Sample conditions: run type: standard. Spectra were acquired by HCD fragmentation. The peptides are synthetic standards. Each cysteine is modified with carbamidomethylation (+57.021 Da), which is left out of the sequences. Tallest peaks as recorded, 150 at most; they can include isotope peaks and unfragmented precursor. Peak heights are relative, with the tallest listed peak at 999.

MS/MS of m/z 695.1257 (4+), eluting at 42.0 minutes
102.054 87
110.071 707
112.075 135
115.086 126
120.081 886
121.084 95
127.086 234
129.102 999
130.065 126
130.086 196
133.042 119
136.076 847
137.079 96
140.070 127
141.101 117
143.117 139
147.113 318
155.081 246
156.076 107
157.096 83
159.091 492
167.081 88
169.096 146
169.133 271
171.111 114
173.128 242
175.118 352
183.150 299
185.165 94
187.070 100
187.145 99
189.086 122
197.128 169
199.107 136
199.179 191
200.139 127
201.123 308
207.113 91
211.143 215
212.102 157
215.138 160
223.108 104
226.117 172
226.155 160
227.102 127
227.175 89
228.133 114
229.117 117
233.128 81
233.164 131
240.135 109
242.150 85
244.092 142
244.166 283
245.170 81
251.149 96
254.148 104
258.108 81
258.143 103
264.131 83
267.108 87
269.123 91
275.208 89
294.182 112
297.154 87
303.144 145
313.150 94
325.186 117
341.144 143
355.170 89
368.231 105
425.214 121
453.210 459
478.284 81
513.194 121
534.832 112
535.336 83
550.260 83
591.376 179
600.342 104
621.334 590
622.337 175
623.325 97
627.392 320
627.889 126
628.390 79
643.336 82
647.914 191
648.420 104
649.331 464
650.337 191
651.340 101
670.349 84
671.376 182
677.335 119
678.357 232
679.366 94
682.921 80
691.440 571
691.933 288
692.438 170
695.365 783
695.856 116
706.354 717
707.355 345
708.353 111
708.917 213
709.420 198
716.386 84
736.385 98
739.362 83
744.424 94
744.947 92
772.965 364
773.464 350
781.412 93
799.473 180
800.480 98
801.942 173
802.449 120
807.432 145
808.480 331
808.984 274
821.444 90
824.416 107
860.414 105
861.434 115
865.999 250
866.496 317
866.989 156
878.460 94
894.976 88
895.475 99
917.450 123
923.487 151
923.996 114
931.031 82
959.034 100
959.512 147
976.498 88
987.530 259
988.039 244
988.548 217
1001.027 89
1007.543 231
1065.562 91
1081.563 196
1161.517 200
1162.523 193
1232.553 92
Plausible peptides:
  ERPAPVGPGGEDAYSLLLRPQLGTRK	probable, 90%
PTMs: none
Elemental formula: C122H201N37O37
Precursor mass error: -8.9 ppm
Share of listed intensity explained: 25%
Bond coverage: 12 of 25
Identified fragments:
* 147.113 = y1 +K
* 799.473 = y7
* 478.284 = y8++ +R
* 534.832 = y9++ +L
* 591.376 = y10++ +L
* 647.914 = y11++ +L
* 691.440 = y12++ +S
* 772.965 = y13++ +Y
* 808.480 = y14++ +A
* 865.999 = y15++ +D
* 959.034 = y17++ +GE
* 987.530 = y18++ +G
* 129.102 = y1-H2O
* 130.086 = y1-NH3
* 682.921 = y12-NH3++
* 269.123 = b2-NH3
* 102.054 = a1
* 136.076 = imm. Y
* 137.079 = imm. Y isotope
* 535.336 = y9++ isotope
* 648.420 = y11++ isotope
* 773.464 = y13++ isotope
* 800.480 = y7 isotope
* 808.984 = y14++ isotope
* 866.496 = y15++ isotope
* 988.039 = y18++ isotope
* 988.548 = y18++ 2nd isotope